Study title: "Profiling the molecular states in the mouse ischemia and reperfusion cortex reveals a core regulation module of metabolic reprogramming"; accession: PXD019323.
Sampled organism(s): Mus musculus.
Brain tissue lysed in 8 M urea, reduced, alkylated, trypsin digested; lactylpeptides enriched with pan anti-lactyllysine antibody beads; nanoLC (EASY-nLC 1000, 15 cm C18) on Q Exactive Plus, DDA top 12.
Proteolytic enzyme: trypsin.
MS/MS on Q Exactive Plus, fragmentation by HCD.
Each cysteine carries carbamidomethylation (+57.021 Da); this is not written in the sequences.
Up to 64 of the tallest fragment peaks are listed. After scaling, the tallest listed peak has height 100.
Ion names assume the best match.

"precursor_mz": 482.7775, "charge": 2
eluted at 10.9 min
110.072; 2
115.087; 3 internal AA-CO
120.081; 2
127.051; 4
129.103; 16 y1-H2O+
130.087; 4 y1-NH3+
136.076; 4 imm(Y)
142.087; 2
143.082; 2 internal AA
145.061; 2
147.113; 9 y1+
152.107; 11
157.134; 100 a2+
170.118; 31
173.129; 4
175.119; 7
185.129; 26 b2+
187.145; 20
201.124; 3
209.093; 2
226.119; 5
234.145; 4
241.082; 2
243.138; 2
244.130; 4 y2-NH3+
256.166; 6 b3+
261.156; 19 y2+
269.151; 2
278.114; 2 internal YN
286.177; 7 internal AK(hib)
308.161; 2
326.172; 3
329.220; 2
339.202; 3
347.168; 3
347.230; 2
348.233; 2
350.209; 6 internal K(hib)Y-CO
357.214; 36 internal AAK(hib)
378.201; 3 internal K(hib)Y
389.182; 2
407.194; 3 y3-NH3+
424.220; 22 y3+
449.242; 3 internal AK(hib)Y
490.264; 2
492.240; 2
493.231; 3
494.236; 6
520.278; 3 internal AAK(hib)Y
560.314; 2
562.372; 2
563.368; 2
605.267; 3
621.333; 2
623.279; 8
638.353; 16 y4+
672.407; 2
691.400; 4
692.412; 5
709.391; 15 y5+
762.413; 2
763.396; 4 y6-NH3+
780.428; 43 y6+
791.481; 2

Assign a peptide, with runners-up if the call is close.
AIAAK(hib)YNK
Estimated confidence: very likely, 90%